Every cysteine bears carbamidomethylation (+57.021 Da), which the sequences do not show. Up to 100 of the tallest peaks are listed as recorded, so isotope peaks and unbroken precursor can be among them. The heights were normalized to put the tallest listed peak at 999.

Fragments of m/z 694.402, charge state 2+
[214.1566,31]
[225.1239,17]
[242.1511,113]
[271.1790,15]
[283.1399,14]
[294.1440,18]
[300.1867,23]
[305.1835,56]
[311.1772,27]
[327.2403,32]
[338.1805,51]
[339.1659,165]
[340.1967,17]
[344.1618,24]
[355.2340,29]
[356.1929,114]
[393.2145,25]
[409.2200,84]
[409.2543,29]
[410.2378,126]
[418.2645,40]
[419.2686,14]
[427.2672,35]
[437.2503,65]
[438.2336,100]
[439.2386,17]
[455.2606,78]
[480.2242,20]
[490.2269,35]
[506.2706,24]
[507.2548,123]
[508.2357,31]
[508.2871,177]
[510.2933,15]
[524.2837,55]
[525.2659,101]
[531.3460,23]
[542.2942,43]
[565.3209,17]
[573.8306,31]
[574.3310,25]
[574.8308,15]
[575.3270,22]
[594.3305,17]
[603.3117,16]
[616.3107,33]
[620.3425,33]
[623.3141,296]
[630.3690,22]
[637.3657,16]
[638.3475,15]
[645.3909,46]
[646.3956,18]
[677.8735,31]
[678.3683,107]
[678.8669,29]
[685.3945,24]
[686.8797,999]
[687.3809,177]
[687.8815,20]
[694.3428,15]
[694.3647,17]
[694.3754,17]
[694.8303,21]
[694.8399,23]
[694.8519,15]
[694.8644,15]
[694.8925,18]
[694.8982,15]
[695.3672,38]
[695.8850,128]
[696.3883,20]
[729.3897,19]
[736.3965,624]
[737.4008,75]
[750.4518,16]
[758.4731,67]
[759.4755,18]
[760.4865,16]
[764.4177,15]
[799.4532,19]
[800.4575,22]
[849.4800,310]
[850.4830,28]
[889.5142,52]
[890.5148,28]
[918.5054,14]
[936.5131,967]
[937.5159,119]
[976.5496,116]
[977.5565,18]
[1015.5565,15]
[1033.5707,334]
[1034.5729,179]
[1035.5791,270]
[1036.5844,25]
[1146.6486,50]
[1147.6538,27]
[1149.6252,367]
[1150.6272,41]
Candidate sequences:
#1 AGLIGSMLNIIGTK (confident)
Molecular formula: C61H110N16O18S
Observed mass: 1386.789 Da
Annotated peaks:
214.1566 → a3+
242.1511 → b3+
305.1835 → y3+
327.2403 → a4+
355.2340 → b4+
418.2645 → y4+
419.2686 → y4+ M+1
508.2871 → y10-H2O++
531.3460 → y5+
565.3209 → y11-NH3++
573.8306 → y11++
574.3310 → y11++ M+1
574.8308 → y11++ M+2
630.3690 → y12++
645.3909 → y6+
646.3956 → y6+ M+1
685.3945 → p-H2O++
758.4731 → y7+
759.4755 → y7+ M+1
889.5142 → y8+
890.5148 → y8+ M+1
976.5496 → y9+
977.5565 → y9+ M+1
1015.5565 → y10-H2O+
1033.5707 → y10+
1034.5729 → y10+ M+1
1146.6486 → y11+
1147.6538 → y11+ M+1

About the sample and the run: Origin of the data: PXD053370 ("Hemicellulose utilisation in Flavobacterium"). Species sampled: Flavobacterium sp. F52. Sample details: strain: DSM2064 (UW101); material: whole cells; medium: minimal A medium with xyloglucan. The sample was digested using trypsin. Measurements were performed with Orbitrap Fusion as the instrument.